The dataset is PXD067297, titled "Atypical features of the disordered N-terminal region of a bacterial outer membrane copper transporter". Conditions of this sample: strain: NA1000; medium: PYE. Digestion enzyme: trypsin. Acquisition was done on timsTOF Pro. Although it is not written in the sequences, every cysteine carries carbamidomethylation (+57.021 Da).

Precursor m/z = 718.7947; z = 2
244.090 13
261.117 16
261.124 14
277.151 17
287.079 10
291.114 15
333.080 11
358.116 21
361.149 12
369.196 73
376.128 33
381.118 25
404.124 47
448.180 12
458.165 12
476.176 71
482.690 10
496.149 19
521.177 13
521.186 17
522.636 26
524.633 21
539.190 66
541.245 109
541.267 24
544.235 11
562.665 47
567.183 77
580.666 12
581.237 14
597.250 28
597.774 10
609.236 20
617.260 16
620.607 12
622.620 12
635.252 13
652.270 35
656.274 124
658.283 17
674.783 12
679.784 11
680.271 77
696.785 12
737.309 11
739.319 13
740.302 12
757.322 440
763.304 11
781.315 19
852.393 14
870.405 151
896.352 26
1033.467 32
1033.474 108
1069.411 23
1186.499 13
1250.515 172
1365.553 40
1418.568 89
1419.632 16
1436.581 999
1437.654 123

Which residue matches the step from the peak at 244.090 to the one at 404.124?
The interval measures 160.034 and matches cysteine (C) with carbamidomethylation, residue mass 160.031.

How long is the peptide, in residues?
Length: 13 residues.

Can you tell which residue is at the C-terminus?
Arginine, symbol R.

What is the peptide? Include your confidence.
ADGCYITDGDGHR [99%]

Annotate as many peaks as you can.
369.196  y3
541.245  y5
656.274  y6
757.322  y7
870.405  y8
1033.467  y9
597.250  y10^2+
1250.515  y11
1365.553  y12
244.090  b3
404.124  b4
567.183  b5
680.271  b6
781.315  b7
896.352  b8
739.319  y7-H2O
740.302  y7-NH3
852.393  y8-H2O
617.260  y11-NH3^2+
763.304  b7-H2O
376.128  a4
539.190  a5
652.270  a6
1436.581  p
496.149  int DGCY

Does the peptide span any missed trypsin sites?
There are none.

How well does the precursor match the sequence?
The deviation from the calculated m/z of 718.7966 is -2.6 ppm.

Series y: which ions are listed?
y3, y5, y6, y7, y8, y9, y10, y11 and y12.

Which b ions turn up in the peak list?
b3, b4, b5, b6, b7 and b8.